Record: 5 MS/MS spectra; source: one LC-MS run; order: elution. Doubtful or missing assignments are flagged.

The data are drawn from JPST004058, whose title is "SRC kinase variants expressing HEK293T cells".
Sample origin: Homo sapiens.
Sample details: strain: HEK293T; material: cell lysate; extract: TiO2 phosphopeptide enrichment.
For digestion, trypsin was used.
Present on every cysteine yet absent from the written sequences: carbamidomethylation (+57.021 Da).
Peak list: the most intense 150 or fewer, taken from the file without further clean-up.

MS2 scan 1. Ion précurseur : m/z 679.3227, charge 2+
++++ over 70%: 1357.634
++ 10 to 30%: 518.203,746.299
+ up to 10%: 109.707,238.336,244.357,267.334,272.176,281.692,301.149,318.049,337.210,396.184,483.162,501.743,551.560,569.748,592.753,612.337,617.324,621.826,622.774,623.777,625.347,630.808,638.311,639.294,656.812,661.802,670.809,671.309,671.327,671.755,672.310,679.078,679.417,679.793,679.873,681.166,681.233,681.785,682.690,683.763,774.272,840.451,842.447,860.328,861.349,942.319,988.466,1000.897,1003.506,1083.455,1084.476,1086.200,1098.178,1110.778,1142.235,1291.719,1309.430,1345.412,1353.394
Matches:
1) SNVSLLEPY[+79.9663]QK - favoured
2) SNVS[+79.9663]LLEPYQK - outside chance
The doubt is over which residue is modified.
Taxon: Homo sapiens
Peak labels, assuming the first:
1357.63  prec
518.20  y3
670.81  prec-17^2
671.31  prec-17^2 M+1
1083.46  b9
840.45  b8
301.15  b3

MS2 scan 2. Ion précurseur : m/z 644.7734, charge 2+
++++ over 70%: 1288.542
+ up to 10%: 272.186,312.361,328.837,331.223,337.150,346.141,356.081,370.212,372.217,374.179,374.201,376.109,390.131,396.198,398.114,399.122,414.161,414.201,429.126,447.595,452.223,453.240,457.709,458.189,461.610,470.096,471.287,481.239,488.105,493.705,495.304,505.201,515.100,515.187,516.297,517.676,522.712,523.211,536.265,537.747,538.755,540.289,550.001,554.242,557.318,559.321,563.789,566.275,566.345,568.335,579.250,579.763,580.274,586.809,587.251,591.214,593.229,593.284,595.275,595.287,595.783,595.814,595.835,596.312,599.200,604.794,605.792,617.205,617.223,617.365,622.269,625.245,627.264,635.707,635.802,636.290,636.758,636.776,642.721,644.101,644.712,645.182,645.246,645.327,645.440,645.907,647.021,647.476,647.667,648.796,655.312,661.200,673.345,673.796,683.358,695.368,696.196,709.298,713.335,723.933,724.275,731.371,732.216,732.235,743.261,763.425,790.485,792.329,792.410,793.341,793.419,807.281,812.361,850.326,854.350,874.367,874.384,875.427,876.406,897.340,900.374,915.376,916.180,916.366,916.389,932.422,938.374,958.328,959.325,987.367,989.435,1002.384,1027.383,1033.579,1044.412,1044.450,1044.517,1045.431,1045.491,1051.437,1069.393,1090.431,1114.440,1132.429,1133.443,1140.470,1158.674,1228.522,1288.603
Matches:
1) MIEY[+79.9663]DPERR - probable
Calculated mass: 1287.5319 Da
Intensity explained: 61%
Taxon: Homo sapiens
Stretches of unproven order: P6-E7
Peak labels:
1288.54  prec
557.32  y4
732.24  b5
579.25  y8^2
458.19  y6^2
523.21  y7^2 M+1
915.38  y6
655.31  y5-17
522.71  y7^2
374.18  b3
617.21  b4
595.78  prec-98^2
599.20  b4-18
1114.44  b8
331.22  y2
540.29  y4-17
1044.41  y7
1140.47  y8-17
1027.38  y7-17
958.33  b7

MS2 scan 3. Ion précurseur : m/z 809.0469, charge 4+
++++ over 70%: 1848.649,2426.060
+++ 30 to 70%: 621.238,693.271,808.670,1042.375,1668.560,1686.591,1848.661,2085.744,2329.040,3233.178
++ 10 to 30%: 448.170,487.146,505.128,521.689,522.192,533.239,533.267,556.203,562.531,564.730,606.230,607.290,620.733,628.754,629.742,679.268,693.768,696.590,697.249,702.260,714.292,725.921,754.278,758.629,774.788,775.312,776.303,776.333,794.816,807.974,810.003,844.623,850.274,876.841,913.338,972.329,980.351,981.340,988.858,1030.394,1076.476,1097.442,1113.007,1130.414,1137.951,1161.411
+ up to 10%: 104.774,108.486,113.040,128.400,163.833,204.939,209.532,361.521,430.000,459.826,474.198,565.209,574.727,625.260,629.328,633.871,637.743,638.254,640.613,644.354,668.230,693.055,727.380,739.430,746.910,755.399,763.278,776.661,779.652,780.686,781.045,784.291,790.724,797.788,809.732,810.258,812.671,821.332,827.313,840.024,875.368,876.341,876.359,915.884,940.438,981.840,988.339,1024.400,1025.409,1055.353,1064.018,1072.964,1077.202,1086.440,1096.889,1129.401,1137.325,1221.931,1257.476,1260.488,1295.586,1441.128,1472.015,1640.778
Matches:
1) DDDHGLMEESQQYCGSS[+79.9663]EEDHGNQGNSK - outside chance
2) DDDHGLMEESQQYCGS[+79.9663]SEEDHGNQGNSK - outside chance
3) DDDHGLMEESQQY[+79.9663]CGSSEEDHGNQGNSK - outside chance
4) DDDHGLMEESQQYCGSSEEDHGNQGNS[+79.9663]K - outside chance
The doubt is over which residue is modified.
Taxon: Homo sapiens
Peak labels, assuming the first:
1848.65  y16
3233.18  prec
1042.38  b9
1668.56  y15-17
693.27  b12^2
693.77  b12^2 M+1
988.86  y17^2
714.29  y14-98^2
913.34  b8
702.26  y18^3
754.28  y14-18^2
522.19  b9^2 M+1
521.69  b9^2
556.20  b10-18^2
562.53  y15^3
774.79  b13^2
980.35  y17-17^2
448.17  b8-18^2
533.27  y5
620.73  b11-17^2
565.21  b10^2
784.29  b7
1257.48  b11
763.28  y14^2
1129.40  b10

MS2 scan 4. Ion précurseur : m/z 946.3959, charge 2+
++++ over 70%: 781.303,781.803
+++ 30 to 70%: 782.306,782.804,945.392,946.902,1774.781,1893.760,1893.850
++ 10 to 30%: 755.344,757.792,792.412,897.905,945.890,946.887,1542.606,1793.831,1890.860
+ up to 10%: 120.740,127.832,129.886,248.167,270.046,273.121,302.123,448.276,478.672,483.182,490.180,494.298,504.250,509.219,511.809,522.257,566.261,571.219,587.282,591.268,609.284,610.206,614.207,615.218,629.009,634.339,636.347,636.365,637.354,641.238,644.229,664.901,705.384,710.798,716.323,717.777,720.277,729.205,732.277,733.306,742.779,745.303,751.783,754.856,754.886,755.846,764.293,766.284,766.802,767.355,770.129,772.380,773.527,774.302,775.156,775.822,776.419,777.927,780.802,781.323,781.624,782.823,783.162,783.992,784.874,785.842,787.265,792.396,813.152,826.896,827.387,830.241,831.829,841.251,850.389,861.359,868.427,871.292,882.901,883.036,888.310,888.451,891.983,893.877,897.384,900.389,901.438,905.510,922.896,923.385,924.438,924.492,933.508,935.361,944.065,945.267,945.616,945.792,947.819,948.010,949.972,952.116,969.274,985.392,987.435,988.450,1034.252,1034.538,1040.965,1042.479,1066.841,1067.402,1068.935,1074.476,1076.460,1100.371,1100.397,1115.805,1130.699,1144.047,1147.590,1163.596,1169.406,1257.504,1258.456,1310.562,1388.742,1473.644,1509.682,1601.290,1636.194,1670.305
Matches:
1) GTNSS[+79.9663]DSEELSAGESITK - uncertain
2) GTNS[+79.9663]SDSEELSAGESITK - outside chance
3) GTNSSDS[+79.9663]EELSAGESITK - outside chance
The doubt is over which residue is modified.
Taxon: Homo sapiens
Peak labels, assuming the first:
792.41  y8
273.12  b3
705.38  y7
888.45  y9-17
729.21  b7
1100.37  b10
1169.41  b11-18
448.28  y4
1258.46  b12
969.27  b9-18
905.51  y9
1163.60  y11
248.17  y2
634.34  y6
1034.54  y10

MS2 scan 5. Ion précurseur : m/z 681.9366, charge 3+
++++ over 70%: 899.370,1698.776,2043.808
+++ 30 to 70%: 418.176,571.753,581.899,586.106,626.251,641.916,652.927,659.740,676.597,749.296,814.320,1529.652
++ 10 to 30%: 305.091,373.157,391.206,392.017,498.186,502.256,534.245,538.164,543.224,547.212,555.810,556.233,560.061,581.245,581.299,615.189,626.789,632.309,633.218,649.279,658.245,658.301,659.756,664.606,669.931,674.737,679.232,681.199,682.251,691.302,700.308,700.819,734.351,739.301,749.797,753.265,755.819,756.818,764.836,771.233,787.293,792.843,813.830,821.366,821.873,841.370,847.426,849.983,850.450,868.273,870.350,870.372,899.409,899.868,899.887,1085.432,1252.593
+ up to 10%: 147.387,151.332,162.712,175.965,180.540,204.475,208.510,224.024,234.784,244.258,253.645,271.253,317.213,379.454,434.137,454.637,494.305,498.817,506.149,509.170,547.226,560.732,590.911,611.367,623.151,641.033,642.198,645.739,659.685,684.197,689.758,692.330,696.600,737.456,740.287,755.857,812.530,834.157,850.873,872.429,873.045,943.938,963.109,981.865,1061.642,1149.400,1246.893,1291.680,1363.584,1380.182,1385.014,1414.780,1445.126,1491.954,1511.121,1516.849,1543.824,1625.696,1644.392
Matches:
1) SCGLEEQES[+79.9663]PHEVCFR - probable
Calculated mass: 2042.7863 Da
Intensity explained: 29%
Taxon: Homo sapiens
Stretches of unproven order: C2-G3, E6-E8, S9-R16
Peak labels:
2043.81  prec
1698.78  y14-98
652.93  y15^3
418.18  b4
571.75  y9-98^2
749.30  y11^2
813.83  y12^2
649.28  prec-98^3
547.21  b5
764.84  y12-98^2
556.23  y8^2
870.35  y13^2
700.31  y11-98^2
787.29  b7-17
658.25  b6-18
821.37  y13-98^2
749.80  y11^2 M+1
305.09  b3
740.29  y11-18^2
692.33  y5-18